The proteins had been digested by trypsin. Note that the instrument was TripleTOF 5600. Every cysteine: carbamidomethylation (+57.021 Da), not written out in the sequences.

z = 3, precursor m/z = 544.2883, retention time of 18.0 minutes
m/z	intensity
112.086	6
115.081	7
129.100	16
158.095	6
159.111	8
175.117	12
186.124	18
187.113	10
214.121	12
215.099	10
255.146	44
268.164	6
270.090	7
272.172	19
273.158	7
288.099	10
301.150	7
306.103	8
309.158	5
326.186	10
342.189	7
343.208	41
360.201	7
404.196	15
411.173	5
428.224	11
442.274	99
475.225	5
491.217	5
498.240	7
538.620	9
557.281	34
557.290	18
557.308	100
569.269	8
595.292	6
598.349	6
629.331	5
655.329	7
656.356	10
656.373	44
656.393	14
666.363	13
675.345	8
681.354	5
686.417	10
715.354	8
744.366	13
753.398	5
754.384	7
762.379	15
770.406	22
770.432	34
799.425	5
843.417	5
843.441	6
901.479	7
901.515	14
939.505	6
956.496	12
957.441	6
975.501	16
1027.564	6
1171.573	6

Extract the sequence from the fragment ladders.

Precursor record: m/z 544.2883 | charge 3+ | neutral mass 1629.843 Da.

y ladder as read from the C-terminus, with water plus a proton (19.018) as the base:
y1 175.117: +156.099 = R
y2 272.172: +97.055 = P
y3 343.208: +71.036 = A
y4 442.274: +99.066 = V
y5 557.308: +115.034 = D
y6 656.373: +99.065 = V
y7 770.406: +114.033 = N
From the end of the y ladder to the whole peptide (MH+): 860.44 = an open gap

b fragments, read from the N-terminus, starting with one proton (1.007):
b2 186.124: +185.117 = a gap that could be G + K
b(n) 404.196: +218.072 = a gap that could be A + M(+15.99), or M + S
b(n) 491.217: +87.021 = S
b(n) 675.345: +184.128 = a gap that could be A + L/I
b(n) 762.379: +87.034 = S
b(n) 975.501: +213.122 = a gap that could be G + R, or N + V

The complement of y 770.406 lies 99.07 from b 762.379: V

Reading, N- to C-terminus: (185.117 Da)(218.072 Da)S(184.128 Da)SVNVDVAPR (unresolved stretches are given as masses).

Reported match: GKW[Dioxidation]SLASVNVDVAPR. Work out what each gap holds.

The gap of 185.117 is GK, calculated 185.116.
The gap of 218.072 is W[Dioxidation], calculated 218.069.
The gap of 184.128 is LA, calculated 184.121.
Total: 1629.847 Da calculated, 1629.843 Da from the precursor.

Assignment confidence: fairly confident
Peaks accounted for: {"imm(R-NH3)": 112.086, "y1-NH3": 158.095, "y1": 175.117, "b2": 186.124, "int VN": 214.121, "y2-NH3": 255.146, "int VAP": 268.164, "y2": 272.172, "int SVN": 301.150, "y3-NH3": 326.186, "y3": 343.208, "b3": 404.196, "y4": 442.274, "b4": 491.217, "p-NH3+++": 538.620, "y5": 557.308, "b11++": 595.292, "y6": 656.373, "b6": 675.345, "b7-H2O": 744.366, "y7-NH3": 753.398, "b7": 762.379, "y7": 770.406, "b8-H2O": 843.441, "y9-NH3": 939.505, "b9": 975.501, "y10": 1027.564, "b11-H2O": 1171.573}